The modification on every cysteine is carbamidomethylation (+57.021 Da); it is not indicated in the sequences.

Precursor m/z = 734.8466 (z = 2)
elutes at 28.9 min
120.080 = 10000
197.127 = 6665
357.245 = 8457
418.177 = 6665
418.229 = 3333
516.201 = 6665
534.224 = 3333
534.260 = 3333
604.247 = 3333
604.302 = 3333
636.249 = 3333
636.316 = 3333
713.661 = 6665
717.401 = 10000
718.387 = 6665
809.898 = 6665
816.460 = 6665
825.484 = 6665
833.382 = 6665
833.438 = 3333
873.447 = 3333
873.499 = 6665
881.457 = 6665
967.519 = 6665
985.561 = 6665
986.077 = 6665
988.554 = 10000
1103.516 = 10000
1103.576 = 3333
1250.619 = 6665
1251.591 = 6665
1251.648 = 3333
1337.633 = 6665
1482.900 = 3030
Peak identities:
120.080	F immonium
717.401	y(6)+
1103.516	y(10)+
357.245	y(3)+
816.460	y(7)+
873.499	y(8)+
1250.619	y(11)+
1337.633	y(12)+
Leading candidate: MSFDDGVSWSPLK
Est. probability: 90%
Share of listed intensity explained: 32% | Bonds covered: 7 of 12 | Measured neutral mass: 1467.679 Da | Residues the ladder does not order: S8-S10, P11-K13

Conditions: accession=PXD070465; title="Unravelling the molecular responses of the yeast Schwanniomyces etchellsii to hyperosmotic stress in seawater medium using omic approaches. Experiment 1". Experimental condition: organism: Schwanniomyces etchellsii; strain: CECT 11406; material: yeast cells. Digestion protease: trypsin. Data were collected on TripleTOF 6600+.